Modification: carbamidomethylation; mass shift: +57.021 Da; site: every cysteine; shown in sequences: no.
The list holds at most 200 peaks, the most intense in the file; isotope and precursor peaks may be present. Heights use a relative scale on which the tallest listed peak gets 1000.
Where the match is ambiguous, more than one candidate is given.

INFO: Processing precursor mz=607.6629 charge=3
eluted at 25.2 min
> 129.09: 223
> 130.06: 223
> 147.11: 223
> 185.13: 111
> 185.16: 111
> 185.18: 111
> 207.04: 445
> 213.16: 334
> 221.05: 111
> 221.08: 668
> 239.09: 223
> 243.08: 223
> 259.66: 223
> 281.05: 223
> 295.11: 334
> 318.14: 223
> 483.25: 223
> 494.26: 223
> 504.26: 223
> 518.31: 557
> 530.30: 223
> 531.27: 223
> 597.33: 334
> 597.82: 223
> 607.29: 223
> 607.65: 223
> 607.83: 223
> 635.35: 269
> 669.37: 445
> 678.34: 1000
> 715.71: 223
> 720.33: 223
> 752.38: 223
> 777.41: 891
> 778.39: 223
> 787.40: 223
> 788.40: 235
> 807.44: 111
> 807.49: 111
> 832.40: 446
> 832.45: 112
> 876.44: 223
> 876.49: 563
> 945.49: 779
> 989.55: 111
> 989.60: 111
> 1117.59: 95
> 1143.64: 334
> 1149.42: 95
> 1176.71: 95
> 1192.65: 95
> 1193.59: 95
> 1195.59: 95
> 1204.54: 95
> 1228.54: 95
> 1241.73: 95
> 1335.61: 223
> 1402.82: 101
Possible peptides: {"IKDGTPGYLVVCPFVR": "fairly confident, 90%"}
Elemental formula: C84H133N21O22S
Calculated mass: 1819.9655 Da
Mass error: +0.8 ppm
Precursor neutral mass: 1819.967 Da
Residues the ladder does not order: I1-G7, P13-R16
Assigned peaks: y4+ = 518.31 | y4++ = 259.66 | y5+ +C = 678.34 | y6+ +V = 777.41 | y7+ +V = 876.49 | y8+ +L = 989.55 | b7+ = 669.37 | b8+ +Y = 832.40 | b9+ +L = 945.49 | b11+ +VV = 1143.64

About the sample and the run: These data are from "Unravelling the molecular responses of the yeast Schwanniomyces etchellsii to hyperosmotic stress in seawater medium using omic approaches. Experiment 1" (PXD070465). Sample conditions: organism: Schwanniomyces etchellsii; strain: CECT 11406; material: yeast cells. The protease used was trypsin. Acquisition instrument: TripleTOF 6600+.